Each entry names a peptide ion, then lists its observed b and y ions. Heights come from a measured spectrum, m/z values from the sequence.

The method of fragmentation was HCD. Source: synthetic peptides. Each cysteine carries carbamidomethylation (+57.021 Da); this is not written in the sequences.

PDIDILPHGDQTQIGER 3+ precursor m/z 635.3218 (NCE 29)
175.119 / 4365 "y(1)+"
181.095 / 927 "y(3)++"
213.087 / 9648 "b(2)+"
326.171 / 2089 "b(3)+"
361.183 / 1096 "y(3)+"
441.198 / 3196 "b(4)+"
451.243 / 1327 "b(8)++"
474.267 / 1016 "y(4)+"
537.267 / 868 "b(10)++"
554.282 / 3464 "b(5)+"
570.773 / 2249 "y(10)++"
601.296 / 1109 "b(11)++"
602.326 / 1937 "y(5)+"
619.300 / 10000 "y(11)++"
667.366 / 1816 "b(6)+"
675.842 / 3149 "y(12)++"
703.373 / 1266 "y(6)+"
732.384 / 3518 "y(13)++"
772.391 / 1654 "b(14)++"
789.897 / 3137 "y(14)++"
831.432 / 2239 "y(7)+"
846.439 / 5132 "y(15)++"
865.423 / 1801 "b(16)++"
903.953 / 3977 "y(16)++"
1003.480 / 2944 "y(9)+"
1237.592 / 2119 "y(11)+"

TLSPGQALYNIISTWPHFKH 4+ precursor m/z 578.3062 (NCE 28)
156.077 / 5439 "y(1)+"
215.139 / 4890 "b(2)+"
284.172 / 984 "y(2)+"
284.653 / 191 "y(4)++"
302.171 / 2311 "b(3)+"
333.180 / 894 "y(5)++"
426.219 / 719 "y(6)++"
431.240 / 804 "y(3)+"
456.245 / 448 "b(5)+"
476.743 / 999 "y(7)++"
514.933 / 245 "y(12)+++"
520.259 / 5659 "y(8)++"
568.299 / 1290 "y(4)+"
576.801 / 10000 "y(9)++"
584.304 / 1864 "b(6)+"
633.343 / 2749 "y(10)++"
655.341 / 4705 "b(7)+"
665.352 / 7056 "y(5)+"
670.351 / 1865 "y(17)+++"
690.365 / 3853 "y(11)++"
699.362 / 1893 "y(18)+++"
768.425 / 2522 "b(8)+"
771.896 / 4487 "y(12)++"
828.438 / 1016 "y(13)++"
851.431 / 1631 "y(6)+"
863.957 / 1209 "y(14)++"
927.986 / 300 "y(15)++"
931.488 / 331 "b(9)+"
952.479 / 1082 "y(7)+"
956.497 / 949 "y(16)++"
1039.511 / 3938 "y(8)+"
1045.531 / 1151 "b(10)+"
1152.595 / 1774 "y(9)+"
1158.615 / 350 "b(11)+"
1265.679 / 222 "y(10)+"

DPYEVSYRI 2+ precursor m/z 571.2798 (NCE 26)
132.102 / 116 "y(1)+"
213.087 / 3250 "b(2)+"
288.203 / 421 "y(2)+"
376.150 / 3118 "b(3)+"
451.266 / 1180 "y(3)+"
465.240 / 1277 "y(7)++"
505.193 / 4900 "b(4)+"
505.733 / 1521 "b(8)++"
513.766 / 4028 "y(8)++"
538.298 / 7051 "y(4)+"
604.261 / 1945 "b(5)+"
637.367 / 10000 "y(5)+"
691.293 / 339 "b(6)+"
766.409 / 8955 "y(6)+"
929.473 / 5513 "y(7)+"
1010.458 / 158 "b(8)+"
1026.526 / 94 "y(8)+"

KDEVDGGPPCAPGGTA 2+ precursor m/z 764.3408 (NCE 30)
191.103 / 741 "y(2)+"
244.129 / 306 "b(2)+"
248.124 / 254 "y(3)+"
305.146 / 90 "y(4)+"
373.172 / 201 "b(3)+"
399.685 / 198 "b(8)++"
402.198 / 10000 "y(5)+"
448.211 / 102 "b(9)++"
472.240 / 499 "b(4)+"
473.235 / 1320 "y(6)+"
528.227 / 148 "b(10)++"
563.745 / 158 "b(11)++"
587.267 / 777 "b(5)+"
612.272 / 96 "b(12)++"
633.266 / 103 "y(7)+"
640.782 / 62 "b(13)++"
644.289 / 221 "b(6)+"
669.293 / 282 "b(14)++"
701.310 / 1295 "b(7)+"
719.817 / 148 "b(15)++"
730.319 / 339 "y(8)+"
798.363 / 476 "b(8)+"
827.372 / 1193 "y(9)+"
884.393 / 156 "y(10)+"
895.416 / 147 "b(9)+"
941.415 / 120 "y(11)+"
1055.446 / 764 "b(10)+"
1056.442 / 296 "y(12)+"
1126.483 / 3989 "b(11)+"
1155.510 / 23 "y(13)+"
1280.558 / 102 "b(13)+"
1337.579 / 115 "b(14)+"

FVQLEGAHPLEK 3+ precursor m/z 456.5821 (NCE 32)
147.113 / 1807 "y(1)+"
243.650 / 245 "y(4)++"
247.144 / 1785 "b(2)+"
276.155 / 1930 "y(2)+"
312.179 / 533 "y(5)++"
347.698 / 143 "y(6)++"
375.203 / 645 "b(3)+"
376.208 / 1711 "y(7)++"
389.239 / 928 "y(3)+"
440.730 / 893 "y(8)++"
486.292 / 10000 "y(4)+"
497.272 / 973 "y(9)++"
561.301 / 176 "y(10)++"
623.351 / 1614 "y(5)+"
694.388 / 459 "y(6)+"
751.410 / 3921 "y(7)+"
880.452 / 4185 "y(8)+"
993.536 / 2031 "y(9)+"

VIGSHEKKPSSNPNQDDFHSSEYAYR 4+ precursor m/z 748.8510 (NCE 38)
175.119 / 3633 "y(1)+"
213.160 / 1251 "b(2)+"
338.182 / 1028 "y(2)+"
506.728 / 1517 "y(8)++"
572.283 / 1913 "y(4)+"
623.315 / 895 "b(6)+"
701.325 / 1151 "y(5)+"
788.357 / 3362 "y(6)+"
864.866 / 1251 "y(14)++"
875.389 / 10000 "y(7)+"
879.505 / 728 "b(8)+"
1012.448 / 2448 "y(8)+"
1159.517 / 1790 "y(9)+"
1274.544 / 925 "y(10)+"
1389.571 / 1379 "y(11)+"